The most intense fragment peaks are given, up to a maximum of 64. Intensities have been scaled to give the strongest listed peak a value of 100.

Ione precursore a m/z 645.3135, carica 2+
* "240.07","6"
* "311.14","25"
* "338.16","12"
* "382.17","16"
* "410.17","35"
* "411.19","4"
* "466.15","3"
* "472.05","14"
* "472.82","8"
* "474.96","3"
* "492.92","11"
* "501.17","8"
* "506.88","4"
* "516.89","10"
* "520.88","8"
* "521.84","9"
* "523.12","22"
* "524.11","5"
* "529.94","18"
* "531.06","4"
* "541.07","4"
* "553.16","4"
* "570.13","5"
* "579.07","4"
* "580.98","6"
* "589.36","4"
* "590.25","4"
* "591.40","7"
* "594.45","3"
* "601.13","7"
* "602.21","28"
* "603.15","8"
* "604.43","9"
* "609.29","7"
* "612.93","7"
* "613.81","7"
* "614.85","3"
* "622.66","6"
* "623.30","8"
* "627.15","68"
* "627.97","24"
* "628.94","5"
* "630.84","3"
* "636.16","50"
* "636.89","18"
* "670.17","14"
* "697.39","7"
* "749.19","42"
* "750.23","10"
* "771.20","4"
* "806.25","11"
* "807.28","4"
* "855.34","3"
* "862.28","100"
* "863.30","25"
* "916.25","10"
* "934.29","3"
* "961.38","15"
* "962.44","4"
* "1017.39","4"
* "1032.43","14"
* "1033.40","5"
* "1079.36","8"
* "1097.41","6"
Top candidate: EQAVLM(+15.99)TYYR [99%]
Modified residues: oxidation on M6
Bonds covered: 7 of 9
Source protein: Glycerol-3-phosphate acyltransferase (plsB, P58130)
Species: Escherichia coli
Order taken from the database: E1-Q2, Y9-R10
Fragment assignments: 240.07 = b2-H2O, 311.14 = b3-H2O, 338.16 = y2, 410.17 = b4-H2O, 501.17 = y3, 516.89 = y8 2+, 523.12 = b5-H2O, 541.07 = b5, 602.21 = y4, 603.15 = y4 iso1, 636.16 = prec-H2O 2+, 670.17 = b6-H2O, 749.19 = y5, 750.23 = y5 iso1, 771.20 = b7-H2O, 862.28 = y6, 863.30 = y6 iso1, 934.29 = b8-H2O, 961.38 = y7, 962.44 = y7 iso1, 1032.43 = y8, 1033.40 = y8 iso1, 1097.41 = b9-H2O

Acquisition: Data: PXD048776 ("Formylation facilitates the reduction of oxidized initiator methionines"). Sample species: Escherichia coli. Recorded for this sample: method: C18 nanoLC, Orbitrap Fusion Lumos, positive mode, DDA CID. Protein digestion was performed with trypsin. Fragmentation mode: CID. The fragment scans are low resolution (about ±0.5 m/z).